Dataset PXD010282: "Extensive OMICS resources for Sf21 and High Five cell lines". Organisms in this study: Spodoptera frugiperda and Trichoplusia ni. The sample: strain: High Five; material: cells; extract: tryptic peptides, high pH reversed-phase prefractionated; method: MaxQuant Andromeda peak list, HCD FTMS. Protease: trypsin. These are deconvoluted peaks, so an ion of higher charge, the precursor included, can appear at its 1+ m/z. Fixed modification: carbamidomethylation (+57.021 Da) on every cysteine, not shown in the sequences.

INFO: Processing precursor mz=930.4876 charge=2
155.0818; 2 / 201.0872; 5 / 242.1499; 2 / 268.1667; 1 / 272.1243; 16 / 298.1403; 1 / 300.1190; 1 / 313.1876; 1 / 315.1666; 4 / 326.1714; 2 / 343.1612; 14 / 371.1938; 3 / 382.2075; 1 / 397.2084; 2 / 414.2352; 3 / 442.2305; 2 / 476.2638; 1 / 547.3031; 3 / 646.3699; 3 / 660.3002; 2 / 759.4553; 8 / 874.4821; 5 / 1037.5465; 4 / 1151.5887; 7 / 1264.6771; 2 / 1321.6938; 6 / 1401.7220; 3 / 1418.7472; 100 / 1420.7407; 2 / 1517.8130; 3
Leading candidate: AEAAVPGLNYDLVAGIMR
Est. probability: 99%
Monoisotopic mass: 1858.9611 Da; Mass error: -0.3 ppm; Backbone bonds with an ion: 13 of 17; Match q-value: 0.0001; Stretches of unproven order: A1-E2, G15-R18
Interpreted peaks: 155.08 -> internal PG; 201.09 -> b2; 242.15 -> internal AAV; 268.17 -> internal AVP; 272.12 -> b3; 315.17 -> a4; 343.16 -> b4; 371.19 -> internal EAAV; 382.21 -> internal PGLN; 414.24 -> a5; 442.23 -> b5; 476.26 -> y4; 547.30 -> y5; 646.37 -> y6; 660.30 -> internal PGLNYD; 759.46 -> y7; 874.48 -> y8; 1037.55 -> y9; 1151.59 -> y10; 1264.68 -> y11; 1321.69 -> y12; 1401.72 -> y13-NH3; 1418.75 -> y13; 1517.81 -> y14